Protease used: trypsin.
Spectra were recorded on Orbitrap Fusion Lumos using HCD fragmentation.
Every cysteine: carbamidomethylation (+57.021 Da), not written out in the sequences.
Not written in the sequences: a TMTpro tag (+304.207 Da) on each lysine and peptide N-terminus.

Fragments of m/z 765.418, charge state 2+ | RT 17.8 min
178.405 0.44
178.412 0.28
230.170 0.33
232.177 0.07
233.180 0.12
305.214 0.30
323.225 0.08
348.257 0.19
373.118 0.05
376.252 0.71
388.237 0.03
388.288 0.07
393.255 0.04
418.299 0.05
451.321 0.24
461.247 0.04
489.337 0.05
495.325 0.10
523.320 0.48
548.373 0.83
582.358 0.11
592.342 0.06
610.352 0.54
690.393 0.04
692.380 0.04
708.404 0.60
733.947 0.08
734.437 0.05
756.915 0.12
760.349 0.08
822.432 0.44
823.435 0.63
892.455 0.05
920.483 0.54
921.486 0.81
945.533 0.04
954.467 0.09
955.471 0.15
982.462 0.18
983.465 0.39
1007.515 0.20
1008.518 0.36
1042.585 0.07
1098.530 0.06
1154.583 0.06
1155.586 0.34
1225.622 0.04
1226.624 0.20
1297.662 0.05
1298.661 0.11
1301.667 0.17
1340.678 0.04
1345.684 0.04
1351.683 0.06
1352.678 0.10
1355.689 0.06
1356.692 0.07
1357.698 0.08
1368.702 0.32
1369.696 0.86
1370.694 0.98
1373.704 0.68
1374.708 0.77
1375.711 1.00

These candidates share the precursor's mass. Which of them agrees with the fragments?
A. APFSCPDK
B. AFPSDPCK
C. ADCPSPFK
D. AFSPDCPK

AFSPDCPK, labeled D. b and y ions with a match: 4 for A, 8 for B, 3 for C and 12 for D.

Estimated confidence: 99%
Assigned peaks: 305.21 = cleaved tag, 348.26 = a1, 373.12 = internal PDC, 376.25 = b1, 451.32 = y1, 495.33 = a2, 523.32 = b2, 548.37 = y2, 582.36 = a3, 592.34 = b3-18, 610.35 = b3, 690.39 = y3-18, 708.40 = y3, 822.43 = b5, 823.44 = y4, 920.48 = y5, 954.47 = a6, 982.46 = b6, 1007.52 = y6, 1154.58 = y7